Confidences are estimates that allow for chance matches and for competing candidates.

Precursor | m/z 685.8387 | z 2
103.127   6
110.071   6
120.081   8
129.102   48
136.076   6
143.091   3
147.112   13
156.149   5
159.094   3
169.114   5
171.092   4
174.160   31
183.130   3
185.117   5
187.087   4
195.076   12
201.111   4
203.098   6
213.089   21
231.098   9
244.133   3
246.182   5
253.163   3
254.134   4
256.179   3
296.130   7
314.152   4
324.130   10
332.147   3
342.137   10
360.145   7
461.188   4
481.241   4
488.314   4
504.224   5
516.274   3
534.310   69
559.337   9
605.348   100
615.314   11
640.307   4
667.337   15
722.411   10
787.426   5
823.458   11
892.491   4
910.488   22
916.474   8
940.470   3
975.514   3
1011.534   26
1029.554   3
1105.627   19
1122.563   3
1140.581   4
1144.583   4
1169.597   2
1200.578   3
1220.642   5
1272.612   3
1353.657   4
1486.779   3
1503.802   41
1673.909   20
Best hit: (ac)-STETSTYAELVK, 99%
Mods: acetylation on the N-terminus
Elemental formula: C59H95N13O24
Explained intensity: 28%
Bond coverage: 8 of 11
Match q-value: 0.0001
Order not fixed by the main ion series: S1-T2, Y7-A8, E9-L10
Fragment matches: [(129.102, "y1-18"), (1011.534, "y9"), (910.488, "y8"), (213.089, "b2-18"), (147.112, "y1"), (823.458, "y7"), (722.411, "y6"), (231.098, "b2"), (360.145, "b3"), (136.076, "immonium Y"), (246.182, "y2"), (461.188, "b4"), (1140.581, "y10"), (488.314, "y4"), (1122.563, "y10-18"), (332.147, "a3")]

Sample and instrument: The digesting enzyme was trypsin.